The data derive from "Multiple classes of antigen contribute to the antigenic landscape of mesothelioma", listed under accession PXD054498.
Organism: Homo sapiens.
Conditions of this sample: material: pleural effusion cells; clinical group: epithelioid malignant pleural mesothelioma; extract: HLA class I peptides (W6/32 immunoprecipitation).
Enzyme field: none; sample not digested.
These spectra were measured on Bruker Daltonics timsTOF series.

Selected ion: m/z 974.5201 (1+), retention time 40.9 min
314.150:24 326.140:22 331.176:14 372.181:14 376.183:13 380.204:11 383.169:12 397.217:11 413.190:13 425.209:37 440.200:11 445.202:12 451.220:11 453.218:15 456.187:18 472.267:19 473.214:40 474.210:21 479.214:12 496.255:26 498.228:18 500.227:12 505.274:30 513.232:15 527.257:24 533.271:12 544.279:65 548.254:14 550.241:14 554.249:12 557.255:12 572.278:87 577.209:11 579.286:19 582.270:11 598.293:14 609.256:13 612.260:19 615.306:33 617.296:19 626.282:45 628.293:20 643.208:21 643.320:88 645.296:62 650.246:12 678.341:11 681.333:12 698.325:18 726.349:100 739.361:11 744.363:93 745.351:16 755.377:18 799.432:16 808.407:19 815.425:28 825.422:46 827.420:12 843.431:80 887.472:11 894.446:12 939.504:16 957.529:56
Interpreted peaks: b4 at 473.214, b5 at 572.278, b6 at 643.320, b7 at 744.363, b8 at 843.431, b4-NH3 at 456.187, b6-NH3 at 626.282, b7-H2O at 726.349, b8-H2O at 825.422, a3 at 331.176, a5 at 544.279, a8 at 815.425, internal-PNN at 326.140, internal-PNNV at 425.209, internal-PNNVA at 496.255, b4 isotope at 474.210
Assignment: FPNNVATVL [near certain]
Formula: C45H71N11O13; Precursor mass error: -10.7 ppm; Intensity explained: 50%; Cleavages seen: 5 of 8; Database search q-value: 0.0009; Source protein: MFS-type transporter SLC18B1 (SLC18B1, Q6NT16); Position in protein: 159-167; Organism: Homo sapiens; Neutral mass: 973.513 Da